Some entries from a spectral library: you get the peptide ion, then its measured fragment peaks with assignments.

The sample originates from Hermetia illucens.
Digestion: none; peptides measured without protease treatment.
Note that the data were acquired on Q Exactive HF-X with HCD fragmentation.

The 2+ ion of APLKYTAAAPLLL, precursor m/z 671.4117
110.0718	13	?
115.0871	29	internal-AA-CO
116.0709	14	?
120.0814	14	?
129.1022	29	?
132.1021	12	y1
136.0757	35	Imm-Y
143.0819	17	internal-AA
169.0978	14	b2
183.1494	79	internal-PL-CO
199.1810	10	?
204.0878	9	?
211.1443	83	internal-PL
227.1764	9	y2-H2O
240.1345	15	internal-AAP
245.1861	83	y2
282.1823	14	b3
304.8901	19	?
324.2296	27	internal-PLL
339.2397	21	internal-PLK
353.2193	9	internal-AAPL
355.1998	16	?
373.2169	21	b7 2+
407.1949	13	internal-YTAA
421.7432	61	?
444.2538	10	b9 2+
455.3244	19	y4
478.2867	11	?
492.7812	14	b10 2+
528.3177	10	?
535.2893	21	?
644.3748	12	?
674.3860	13	b6
684.8934	10	?
727.4076	10	b7-H2O
745.4238	88	b7
816.4619	14	b8
887.4979	100	b9
955.5647	29	?
1097.6418	32	b11
Conf.: 99%

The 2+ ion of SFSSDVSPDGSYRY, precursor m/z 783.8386
110.0716	2	?
120.0809	3	Imm-F
129.1022	5	?
136.0631	2	?
136.0749	2	Imm-Y
138.9955	11	?
148.9802	2	?
157.0059	4	?
166.9904	60	?
168.9861	8	?
185.0009	4	?
186.9966	5	?
188.9923	4	?
207.0028	58	?
207.1127	15	a2
208.9984	100	?
217.1480	4	?
227.0090	8	?
229.0046	5	?
235.1079	7	b2
250.0244	2	?
272.0885	2	?
290.0982	3	?
304.1282	2	b3-H2O
322.1391	2	b3
456.3189	5	?
506.1901	2	b5-H2O
524.2002	2	b5
645.3002	7	y5
664.9478	2	?
686.9553	2	?
706.9529	4	?
726.9606	48	?
754.9922	10	?
857.3774	10	y7
944.4108	12	y8
1043.4763	3	y9
1158.5055	2	y10
1245.5249	2	y11
1332.5706	4	y12
Conf.: 99%